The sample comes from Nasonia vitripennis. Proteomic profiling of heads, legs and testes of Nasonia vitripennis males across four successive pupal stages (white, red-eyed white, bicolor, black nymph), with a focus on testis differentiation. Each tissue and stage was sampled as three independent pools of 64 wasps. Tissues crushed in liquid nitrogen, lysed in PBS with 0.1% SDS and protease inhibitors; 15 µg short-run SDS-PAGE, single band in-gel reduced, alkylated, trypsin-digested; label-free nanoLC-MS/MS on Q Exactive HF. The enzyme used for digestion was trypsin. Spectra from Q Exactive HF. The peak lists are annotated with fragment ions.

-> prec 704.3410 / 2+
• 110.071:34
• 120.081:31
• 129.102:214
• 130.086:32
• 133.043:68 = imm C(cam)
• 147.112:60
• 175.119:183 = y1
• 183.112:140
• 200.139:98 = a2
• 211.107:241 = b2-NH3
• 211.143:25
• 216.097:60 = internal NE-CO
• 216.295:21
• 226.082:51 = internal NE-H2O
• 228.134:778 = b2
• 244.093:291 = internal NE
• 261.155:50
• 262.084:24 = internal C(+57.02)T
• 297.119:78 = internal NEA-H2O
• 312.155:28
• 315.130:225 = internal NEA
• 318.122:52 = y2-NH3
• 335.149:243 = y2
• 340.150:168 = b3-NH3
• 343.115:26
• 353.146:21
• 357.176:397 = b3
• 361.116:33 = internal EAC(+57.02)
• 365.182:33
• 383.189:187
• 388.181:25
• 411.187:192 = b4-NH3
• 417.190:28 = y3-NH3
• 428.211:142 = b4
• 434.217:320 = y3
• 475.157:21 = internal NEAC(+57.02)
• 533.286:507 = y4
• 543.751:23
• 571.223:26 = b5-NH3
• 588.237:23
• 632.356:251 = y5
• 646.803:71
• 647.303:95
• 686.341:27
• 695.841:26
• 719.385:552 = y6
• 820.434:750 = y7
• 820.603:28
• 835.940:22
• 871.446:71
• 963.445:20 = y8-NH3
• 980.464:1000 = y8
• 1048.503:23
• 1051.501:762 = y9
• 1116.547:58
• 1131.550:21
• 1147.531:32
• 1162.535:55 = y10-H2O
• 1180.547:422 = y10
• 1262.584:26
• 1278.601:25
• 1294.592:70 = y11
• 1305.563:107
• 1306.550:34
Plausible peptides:
#1 LNEAC(+57.02)TSVVVC(+57.02)R, probability 0.99
Chemical formula: C56H98N18O20S2
Error: +2.0 ppm
Intensity explained: 83%
Protein match: Chitin-binding type-2 domain-containing protein (A0A7M7G9N8)
Residues the ladder does not order: none